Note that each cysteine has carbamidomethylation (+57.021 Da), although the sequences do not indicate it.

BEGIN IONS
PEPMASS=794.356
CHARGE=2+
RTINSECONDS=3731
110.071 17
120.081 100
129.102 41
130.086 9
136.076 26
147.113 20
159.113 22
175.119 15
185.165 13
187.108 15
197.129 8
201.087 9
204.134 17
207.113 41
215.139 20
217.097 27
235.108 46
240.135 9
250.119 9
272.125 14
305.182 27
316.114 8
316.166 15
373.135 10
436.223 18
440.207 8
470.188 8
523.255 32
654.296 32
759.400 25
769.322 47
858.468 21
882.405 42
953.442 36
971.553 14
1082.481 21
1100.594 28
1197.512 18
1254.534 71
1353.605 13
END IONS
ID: FSVGDEALDMSMTGK
Probability: 99%
Elemental formula: C66H106N16O25S2; Calculated monoisotopic mass: 1586.6956 Da; Share of listed intensity explained: 75%; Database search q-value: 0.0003
Interpreted peaks: 120.081 -> immonium F, 129.102 -> y1-H2O, 130.086 -> y1-NH3, 147.113 -> y1, 187.108 -> y2-NH3, 201.087 -> int. EA, 204.134 -> y2, 207.113 -> a2, 217.097 -> b2-H2O, 235.108 -> b2, 272.125 -> int. VGD, 305.182 -> y3, 316.114 -> int. DEA, 316.166 -> b3-H2O, 373.135 -> int. GDEA, 436.223 -> y4, 523.255 -> y5, 654.296 -> y6, 769.322 -> y7, 882.405 -> y8, 953.442 -> y9, 1082.481 -> y10, 1197.512 -> y11, 1254.534 -> y12, 1353.605 -> y13

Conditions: The digesting enzyme was trypsin. The mass spectrometer used was Orbitrap Exploris 480, with HCD as the fragmentation method.